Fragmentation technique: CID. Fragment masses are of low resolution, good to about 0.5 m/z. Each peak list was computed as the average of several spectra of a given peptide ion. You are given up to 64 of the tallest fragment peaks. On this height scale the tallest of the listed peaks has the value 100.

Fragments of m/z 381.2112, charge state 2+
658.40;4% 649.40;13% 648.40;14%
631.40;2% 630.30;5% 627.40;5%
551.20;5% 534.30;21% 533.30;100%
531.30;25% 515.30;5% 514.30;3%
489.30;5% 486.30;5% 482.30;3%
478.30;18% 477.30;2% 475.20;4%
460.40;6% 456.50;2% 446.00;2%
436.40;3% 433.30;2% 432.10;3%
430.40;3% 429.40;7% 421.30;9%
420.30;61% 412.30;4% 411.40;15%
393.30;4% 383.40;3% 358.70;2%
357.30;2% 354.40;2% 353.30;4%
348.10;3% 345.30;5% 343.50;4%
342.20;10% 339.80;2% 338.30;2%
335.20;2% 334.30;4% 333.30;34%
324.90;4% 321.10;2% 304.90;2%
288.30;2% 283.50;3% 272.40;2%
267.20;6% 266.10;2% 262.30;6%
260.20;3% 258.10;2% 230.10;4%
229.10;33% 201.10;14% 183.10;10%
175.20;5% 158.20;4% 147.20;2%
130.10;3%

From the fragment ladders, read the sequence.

Precursor m/z 381.2112, charge 2+, neutral mass 760.408 Da.

y ladder, read from the C-terminal end, beginning with water plus a proton (19.018):
y1 175.20: +156.18 = R
y2 262.30: +87.10 = S
y3 333.30: +71.00 = A
y4 420.30: +87.00 = S
y5 533.30: +113.00 = L/I
y6 648.40: +115.10 = D
Delta (MH+ - last y): 113.02 = L/I

b series, N-terminal residue first, counted from a proton (1.007):
b2 229.10: +228.09 = a gap consistent with D + L/I, or E + V, or M + P, or N + N
b3 342.20: +113.10 = L/I
b4 429.40: +87.20 = S
Last b ion to MH+ minus water: 314.00 = a gap consistent with K/Q + W

The assignment is LDLSASR, and calculation gives its mass as 760.408 Da. The masses do not tell L from I, so that choice is not read from the ladders.

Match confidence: high
Annotated peaks: y1 = 175.20 | y2 = 262.30 | y3 = 333.30 | y4 = 420.30 | y5 = 533.30 | y6 = 648.40 | b2 = 229.10 | b3 = 342.20 | b4 = 429.40 | b4-H2O = 411.40 | b5-H2O = 482.30 | a2 = 201.10 | b4-H2O M+1 = 412.30 | y4 M+1 = 421.30 | y5 M+1 = 534.30